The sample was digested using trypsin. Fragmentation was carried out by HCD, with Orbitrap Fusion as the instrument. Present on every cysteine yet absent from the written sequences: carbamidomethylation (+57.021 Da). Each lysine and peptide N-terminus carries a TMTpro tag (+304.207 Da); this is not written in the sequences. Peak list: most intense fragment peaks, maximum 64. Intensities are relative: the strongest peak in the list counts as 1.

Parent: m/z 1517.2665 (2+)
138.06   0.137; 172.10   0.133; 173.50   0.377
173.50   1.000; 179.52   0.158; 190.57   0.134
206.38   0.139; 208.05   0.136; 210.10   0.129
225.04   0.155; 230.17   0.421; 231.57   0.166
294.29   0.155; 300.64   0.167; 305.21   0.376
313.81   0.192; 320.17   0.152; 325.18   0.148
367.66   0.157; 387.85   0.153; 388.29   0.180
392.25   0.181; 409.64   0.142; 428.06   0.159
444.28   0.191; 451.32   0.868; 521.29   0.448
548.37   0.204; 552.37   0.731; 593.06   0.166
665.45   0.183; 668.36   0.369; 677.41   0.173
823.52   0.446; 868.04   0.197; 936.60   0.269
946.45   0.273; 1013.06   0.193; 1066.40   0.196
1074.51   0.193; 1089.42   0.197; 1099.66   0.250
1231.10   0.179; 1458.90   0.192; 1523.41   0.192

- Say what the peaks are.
  y1 +K 451.32, y2 +T 552.37, y3 +I 665.45, y5 +GT 823.52, y6 +L 936.60, y7 +Y 1099.66, b2 +TD 521.29, b3 +F 668.36, b5 +YD 946.45, b6 +Q 1074.51, intact tag 305.21

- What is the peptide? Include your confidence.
  TDFYDQCNDVGLMAYLGTITK - 99%

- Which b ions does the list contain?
  b2, b3, b5 and b6.

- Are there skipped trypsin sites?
  No, none.

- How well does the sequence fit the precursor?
  The calculated m/z is 1517.2633, so the error is +2.1 ppm.